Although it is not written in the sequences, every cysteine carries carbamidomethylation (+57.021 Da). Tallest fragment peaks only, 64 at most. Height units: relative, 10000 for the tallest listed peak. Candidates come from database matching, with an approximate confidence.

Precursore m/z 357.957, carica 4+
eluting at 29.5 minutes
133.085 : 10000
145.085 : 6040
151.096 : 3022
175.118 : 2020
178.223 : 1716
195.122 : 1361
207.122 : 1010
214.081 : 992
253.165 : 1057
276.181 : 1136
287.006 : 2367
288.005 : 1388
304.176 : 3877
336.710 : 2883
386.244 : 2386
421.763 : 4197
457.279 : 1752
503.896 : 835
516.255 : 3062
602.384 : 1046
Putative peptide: RFPDAAVVRLER (99%)
Mods: none
Molecular formula: C63H105N21O17
Calculated monoisotopic mass: 1427.7997 Da
Explained intensity: 41%
Backbone bonds with an ion: 6 of 11
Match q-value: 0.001
Residues whose order the peaks leave open: R1-F2, P3-D4, V8-E11
Peaks accounted for:
y1: 175.12
a2: 276.18
b2: 304.18
y5(2+): 336.71
y6(2+): 386.24
y7(2+): 421.76
y8(2+): 457.28
b4: 516.26

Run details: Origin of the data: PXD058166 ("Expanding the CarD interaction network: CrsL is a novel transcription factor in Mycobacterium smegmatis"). The sample comes from Mycolicibacterium smegmatis. Conditions of this sample: material: cells; genotype: CarD-FLAG; treatment: anhydrotetracycline induction; dose: 1 ng/mL anhydrotetracycline; time: exponential phase (6 h); medium: Middlebrook 7H9 with 0.2% glycerol and 0.05% Tween 80; extract: anti-FLAG immunoprecipitation eluate. The sample was digested using trypsin. The spectra come from Orbitrap Fusion Lumos, and fragmentation was by HCD.